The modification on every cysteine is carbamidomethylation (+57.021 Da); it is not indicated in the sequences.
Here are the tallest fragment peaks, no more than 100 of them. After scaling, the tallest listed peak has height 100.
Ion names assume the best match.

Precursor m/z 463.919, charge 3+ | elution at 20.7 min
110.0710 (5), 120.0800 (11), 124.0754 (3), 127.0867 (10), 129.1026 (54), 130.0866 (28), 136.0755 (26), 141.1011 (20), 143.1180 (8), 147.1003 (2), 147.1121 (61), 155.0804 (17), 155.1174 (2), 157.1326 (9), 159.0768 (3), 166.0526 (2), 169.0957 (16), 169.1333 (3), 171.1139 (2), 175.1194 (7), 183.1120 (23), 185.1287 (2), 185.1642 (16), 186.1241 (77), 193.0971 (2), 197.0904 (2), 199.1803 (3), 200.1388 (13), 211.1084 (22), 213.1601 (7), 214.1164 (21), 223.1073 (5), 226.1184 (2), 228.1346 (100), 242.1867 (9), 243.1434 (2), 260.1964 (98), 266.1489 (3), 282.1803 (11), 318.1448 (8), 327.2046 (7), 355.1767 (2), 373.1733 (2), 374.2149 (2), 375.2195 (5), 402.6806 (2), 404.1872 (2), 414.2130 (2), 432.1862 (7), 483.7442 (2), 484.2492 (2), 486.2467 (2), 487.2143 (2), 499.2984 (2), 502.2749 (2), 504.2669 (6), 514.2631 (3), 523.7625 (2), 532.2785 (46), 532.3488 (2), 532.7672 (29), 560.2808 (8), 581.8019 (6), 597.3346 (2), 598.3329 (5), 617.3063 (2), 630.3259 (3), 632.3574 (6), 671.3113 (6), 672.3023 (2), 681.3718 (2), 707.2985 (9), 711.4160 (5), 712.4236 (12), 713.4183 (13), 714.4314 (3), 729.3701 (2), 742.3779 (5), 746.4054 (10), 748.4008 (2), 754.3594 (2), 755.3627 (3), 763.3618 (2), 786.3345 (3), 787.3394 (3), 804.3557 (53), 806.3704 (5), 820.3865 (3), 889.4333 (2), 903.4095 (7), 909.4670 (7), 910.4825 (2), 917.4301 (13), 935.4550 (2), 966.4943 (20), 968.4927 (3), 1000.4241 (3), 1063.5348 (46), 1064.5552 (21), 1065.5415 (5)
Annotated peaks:
y1+ +K: 147.11
y2+ +I: 260.20
y3+ +D: 375.22
y4+ +E: 504.27
y5+ +K: 632.36
y6+ +N: 746.41
y7+ +Y: 909.47
y8+ +G: 966.49
y8++: 483.74
y9+ +P: 1063.53
y9++: 532.28
y10++ +V: 581.80
b2+ +IN: 228.13
b3+ +V: 327.20
y1-H2O+: 129.10
y1-NH3+: 130.09
y2-H2O+: 242.19
y4-H2O+: 486.25
y6-NH3+: 729.37
y9-NH3++: 523.76
y11-NH3++: 630.33
b2-NH3+: 211.11
a2+: 200.14
internal PG-CO: 127.09
internal PG: 155.08
internal NV-CO: 186.12
internal NV: 214.12
internal NK: 243.14
internal PGY: 318.14
internal KED: 373.17
internal PGYN: 432.19
internal NKED: 487.21
internal PGYNK: 560.28
immonium Y: 136.08
y8++ M+1: 484.25
Possible peptides: {"INVPGYNKEDIK": "99%"}
Formula: C62H100N16O20
Theoretical neutral mass: 1388.7300 Da
Share of listed intensity explained: 64%
Measured neutral mass: 1388.735 Da

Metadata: Derived from Arabidopsis thaliana. The sample was digested using trypsin. The data come from Q Exactive Plus.